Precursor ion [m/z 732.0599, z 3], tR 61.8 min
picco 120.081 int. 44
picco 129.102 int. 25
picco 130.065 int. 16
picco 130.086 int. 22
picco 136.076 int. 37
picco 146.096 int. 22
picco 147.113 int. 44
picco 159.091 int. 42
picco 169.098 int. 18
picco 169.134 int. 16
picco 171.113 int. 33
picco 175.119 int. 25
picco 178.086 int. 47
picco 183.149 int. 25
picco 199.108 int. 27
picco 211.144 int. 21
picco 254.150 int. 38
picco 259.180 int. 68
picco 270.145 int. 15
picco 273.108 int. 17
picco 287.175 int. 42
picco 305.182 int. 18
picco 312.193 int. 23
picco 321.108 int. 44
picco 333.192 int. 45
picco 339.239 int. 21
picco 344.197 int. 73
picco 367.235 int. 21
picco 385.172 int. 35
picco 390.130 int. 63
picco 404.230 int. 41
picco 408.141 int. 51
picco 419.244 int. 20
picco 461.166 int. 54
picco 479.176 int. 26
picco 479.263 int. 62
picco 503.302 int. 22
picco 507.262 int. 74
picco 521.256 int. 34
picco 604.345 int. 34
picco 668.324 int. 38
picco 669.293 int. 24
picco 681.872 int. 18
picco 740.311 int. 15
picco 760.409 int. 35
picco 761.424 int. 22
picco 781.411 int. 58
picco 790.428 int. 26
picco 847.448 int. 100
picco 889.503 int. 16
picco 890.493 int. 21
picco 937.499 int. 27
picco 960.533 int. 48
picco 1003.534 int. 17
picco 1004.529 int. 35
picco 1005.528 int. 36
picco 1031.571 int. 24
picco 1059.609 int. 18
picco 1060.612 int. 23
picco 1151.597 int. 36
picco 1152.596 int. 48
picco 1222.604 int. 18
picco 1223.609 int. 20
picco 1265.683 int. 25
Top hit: [Delta:H(2)C(2)]-IFGYPVGIVGNNGVLFSESAK
Probability: 0.90
Mods: an acetaldehyde adduct on the N-terminus; Matched intensity: 37%; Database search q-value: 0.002; From protein: Methylcrotonoyl-CoA carboxylase beta chain, mitochondrial (MCCC2, Q9HCC0); Location: 362-382; Protein's organism: Homo sapiens; Precursor neutral mass: 2193.158 Da; Order not fixed by the main ion series: I1-F2, P5-G7, I8-V9, G10-N12, G13-V14, S17-E18, S19-A20
Annotated peaks:
147.113,y(1)
305.182,y(3)
521.256,y(5)
668.324,y(6)
781.411,y(7)
937.499,y(9)
1222.604,y(12)
287.175,b(2)
344.197,b(3)
507.262,b(4)
760.409,b(7)
129.102,y(1)-H2O
130.086,y(1)-NH3
259.180,a(2)
479.263,a(4)
254.150,int(PVG)
367.235,int(PVGI)
120.081,immonium F
136.076,immonium Y
1223.609,y(12) 13C

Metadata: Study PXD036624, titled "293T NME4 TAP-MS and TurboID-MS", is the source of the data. In terms of species, the sample is from Homo sapiens. Conditions of this sample: strain: HEK293T; material: cells; treatment: bait: NME4. The proteins had been digested by trypsin. Instrument: Q Exactive HF; fragmentation: HCD.